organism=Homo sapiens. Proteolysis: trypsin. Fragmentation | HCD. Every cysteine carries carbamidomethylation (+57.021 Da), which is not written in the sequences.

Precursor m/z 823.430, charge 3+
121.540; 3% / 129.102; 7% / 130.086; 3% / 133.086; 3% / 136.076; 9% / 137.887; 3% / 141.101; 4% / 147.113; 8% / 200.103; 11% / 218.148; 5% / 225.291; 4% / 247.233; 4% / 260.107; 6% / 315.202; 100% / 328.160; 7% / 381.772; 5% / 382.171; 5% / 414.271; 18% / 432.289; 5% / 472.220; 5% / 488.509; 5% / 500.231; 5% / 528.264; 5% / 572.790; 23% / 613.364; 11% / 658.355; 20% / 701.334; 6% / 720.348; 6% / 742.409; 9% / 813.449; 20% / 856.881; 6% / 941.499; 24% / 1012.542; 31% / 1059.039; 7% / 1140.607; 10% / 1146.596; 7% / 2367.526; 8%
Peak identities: 147.113 (y1), 218.148 (y2), 315.202 (y3), 414.271 (y4), 613.364 (y6), 742.409 (y7), 813.449 (y8), 941.499 (y9), 1012.542 (y10), 1140.607 (y11), 260.107 (b2), 129.102 (y1-H2O), 130.086 (y1-NH3), 701.334 (b7-H2O), 200.103 (internal AQ), 328.160 (internal QAQ)
Sequence: MQGSITTPGSIALAQAQAQ(deam)AQVPAK
P(correct): 85%
Runners-up: none
Formula: C105H178N30O36S
Theoretical neutral mass: 2467.2741 Da
Explained intensity: 66%
Bond coverage: 11 of 24
From protein: CCR4-NOT transcription complex subunit 1 (CNOT1, A5YKK6)
Species: Homo sapiens
Observed mass: 2467.268 Da
Residues the ladder does not order: M1-Q2, G3-A14, A20-Q21